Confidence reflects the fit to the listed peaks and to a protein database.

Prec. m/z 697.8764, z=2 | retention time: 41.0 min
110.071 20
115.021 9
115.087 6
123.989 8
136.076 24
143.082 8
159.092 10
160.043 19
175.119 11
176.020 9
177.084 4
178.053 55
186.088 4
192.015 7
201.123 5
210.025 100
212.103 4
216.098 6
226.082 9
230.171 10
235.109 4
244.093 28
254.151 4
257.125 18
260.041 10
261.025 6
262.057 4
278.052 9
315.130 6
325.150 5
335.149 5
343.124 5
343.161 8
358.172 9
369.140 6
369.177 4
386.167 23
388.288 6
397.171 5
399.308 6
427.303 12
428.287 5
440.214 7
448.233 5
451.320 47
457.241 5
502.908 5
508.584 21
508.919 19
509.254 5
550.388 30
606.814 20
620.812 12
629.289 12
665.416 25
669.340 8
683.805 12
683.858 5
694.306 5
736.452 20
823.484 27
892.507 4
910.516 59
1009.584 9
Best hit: AANEVSSADVK[TMTpro]
How sure: 99%
Not ruled out: none close
Mods: a TMTpro tag on K11; Calculated monoisotopic mass: 1393.7374 Da; Precursor error: +0.6 ppm; Matched intensity: 35%; Bonds covered: 9 of 10; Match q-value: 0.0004; From protein: Limbic system-associated membrane protein (Lsamp, Q8BLK3); Position in protein: 199-209; Residues the ladder does not order: none
Fragment annotation: 115.09 a2, 143.08 b2, 257.13 b3, 315.13 int(ANE), 325.15 int(NEV-H2O), 343.16 int(NEV), 358.17 a4, 369.14 b4-NH3, 386.17 b4, 451.32 y1, 550.39 y2, 665.42 y3, 736.45 y4, 823.48 y5, 892.51 y6-H2O, 910.52 y6, 1009.58 y7

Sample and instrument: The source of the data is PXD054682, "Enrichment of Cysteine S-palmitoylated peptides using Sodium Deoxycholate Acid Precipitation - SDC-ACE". The study's record names Acyrthosiphon pisum and Mus musculus. The study introduces SDC-ACE, an enrichment method for S-palmitoylated peptides based on their co-precipitation with sodium deoxycholate under acidic conditions. It is applied to mouse brain, to six mouse tissues compared by TMTpro labelling, and to brains of diabetic db/db mice versus wild type. Sample details: material: tissue membrane protein fraction (pooled TMT mix of six tissues); tmt channels: kidney, heart, brain, liver, brown adipose tissue, white adipose tissue (2 replicates each), tissue mixture; extract: SDC-ACE enriched de-palmitoylated peptides; method: TMTpro labelling, high pH RP fractionation, Orbitrap Exploris 480, HCD; fraction: high pH fraction 05. Proteins were subjected to digestion with trypsin. Fragmentation was carried out by HCD.